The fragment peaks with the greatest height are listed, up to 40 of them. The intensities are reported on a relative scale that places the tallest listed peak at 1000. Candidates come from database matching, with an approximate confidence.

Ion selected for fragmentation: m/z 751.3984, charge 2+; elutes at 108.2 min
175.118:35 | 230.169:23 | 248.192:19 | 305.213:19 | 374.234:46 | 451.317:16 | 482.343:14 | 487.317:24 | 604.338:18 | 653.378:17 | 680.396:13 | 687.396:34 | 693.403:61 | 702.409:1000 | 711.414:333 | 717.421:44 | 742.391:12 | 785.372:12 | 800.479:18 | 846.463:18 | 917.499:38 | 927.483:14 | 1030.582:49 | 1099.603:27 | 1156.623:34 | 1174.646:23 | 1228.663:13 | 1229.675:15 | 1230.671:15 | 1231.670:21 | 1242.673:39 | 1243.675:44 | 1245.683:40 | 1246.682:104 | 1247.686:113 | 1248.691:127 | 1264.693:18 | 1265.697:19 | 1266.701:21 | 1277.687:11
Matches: {"[TMTpro]-S[Phospho]IAEISQTLR": 0.95}
Modifications: a TMTpro tag on the N-terminus and phosphorylation on S1
Chemical formula: C55[13C]7H110N15[15N]2O23P
Theoretical neutral mass: 1500.7874 Da
Error: -3.4 ppm
Matched intensity: 52%
Bonds covered: 6 of 9
Neutral mass: 1500.782 Da
Order not shown by the fragments: S6-L9
Explained peaks:
175.118 y1 +R
604.338 y5
717.421 y6 +I
846.463 y7 +E
917.499 y8 +A
1030.582 y9 +I
785.372 b4
487.317 b2-H3PO4
687.396 b4-H3PO4
800.479 b5-H3PO4
702.409 precursor-H3PO4²⁺
742.391 precursor-H2O²⁺
305.213 tag ion

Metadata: Experimental condition: fraction: 7. The proteins had been digested by trypsin. Frag. method: HCD.